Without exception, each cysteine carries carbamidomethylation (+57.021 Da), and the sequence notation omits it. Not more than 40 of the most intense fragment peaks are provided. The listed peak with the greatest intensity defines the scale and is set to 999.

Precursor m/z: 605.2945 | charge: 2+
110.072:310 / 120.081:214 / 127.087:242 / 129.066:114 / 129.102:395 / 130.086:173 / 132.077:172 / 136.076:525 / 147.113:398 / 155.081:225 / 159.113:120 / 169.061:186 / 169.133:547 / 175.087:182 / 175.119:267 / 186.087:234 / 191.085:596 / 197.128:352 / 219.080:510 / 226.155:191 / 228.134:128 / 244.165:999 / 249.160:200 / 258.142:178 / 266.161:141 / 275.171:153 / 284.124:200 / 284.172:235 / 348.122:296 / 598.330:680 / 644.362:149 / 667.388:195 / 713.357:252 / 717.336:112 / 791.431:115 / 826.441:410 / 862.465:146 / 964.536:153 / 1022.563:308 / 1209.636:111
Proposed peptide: M[Oxidation]AEAFGTEIPK, 99%
PTMs: oxidation on M1
Formula: C53H84N12O18S
Matched intensity: 41%
Bond coverage: 6 of 10
Peptide ends: one end was not made by the enzyme
Peak assignments:
| m/z | ion |
|---|---|
| 120.081 | F immonium |
| 129.102 | y1-H2O |
| 130.086 | y1-NH3 |
| 147.113 | y1 |
| 155.081 | b2-CH4SO |
| 191.085 | a2 |
| 219.080 | b2 |
| 226.155 | y2-H2O |
| 244.165 | y2 |
| 284.124 | b3-CH4SO |
| 348.122 | b3 |
| 644.362 | y6 |
| 791.431 | y7 |
| 862.465 | y8 |

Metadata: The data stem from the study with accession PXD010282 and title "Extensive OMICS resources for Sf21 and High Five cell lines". Organisms in this study: Spodoptera frugiperda and Trichoplusia ni. Protease: trypsin. Peaks come from MaxQuant's processed lists, in which most multiply charged fragments are given as 1+.